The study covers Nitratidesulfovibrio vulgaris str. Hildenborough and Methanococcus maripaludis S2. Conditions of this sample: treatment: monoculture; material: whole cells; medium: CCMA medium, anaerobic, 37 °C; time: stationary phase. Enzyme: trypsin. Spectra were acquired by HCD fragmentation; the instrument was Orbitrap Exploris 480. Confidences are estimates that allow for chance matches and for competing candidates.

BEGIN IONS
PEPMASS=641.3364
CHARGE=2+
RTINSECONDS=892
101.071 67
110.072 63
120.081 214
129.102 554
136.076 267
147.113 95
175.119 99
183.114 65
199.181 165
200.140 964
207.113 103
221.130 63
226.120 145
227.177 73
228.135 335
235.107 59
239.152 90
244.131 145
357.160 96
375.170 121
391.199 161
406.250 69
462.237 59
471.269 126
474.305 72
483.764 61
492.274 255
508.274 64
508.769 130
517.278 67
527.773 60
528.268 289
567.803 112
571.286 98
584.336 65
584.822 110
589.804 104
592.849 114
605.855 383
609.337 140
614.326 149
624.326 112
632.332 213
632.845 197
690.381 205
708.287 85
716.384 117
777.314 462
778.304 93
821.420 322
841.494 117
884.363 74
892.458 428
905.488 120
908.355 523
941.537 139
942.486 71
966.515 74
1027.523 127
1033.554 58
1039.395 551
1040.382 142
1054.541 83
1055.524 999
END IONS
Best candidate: FTQGGKDLM[Oxidation]LR
ID confidence: 90%
Monoisotopic mass: 1280.6547 Da
Matched intensity: 12%
Bonds covered: 4 of 10
Source protein: Threonine--tRNA ligase (thrS, Q6M057)
Residues: 277-287
Protein's organism: Methanococcus maripaludis
Neutral mass: 1280.658 Da
Stretches of unproven order: G4-L10
Annotation: 120.081: F immonium, 632.332: precursor-H2O++, 609.337: precursor-CH4SO++, 508.769: y9-NH3++, 905.488: y8, 841.494: y8-CH4SO, 567.803: y10++, 175.119: y1, 101.071: Q immonium, 517.278: y9++, 508.274: y9-H2O++, 221.130: a2, 1033.554: y9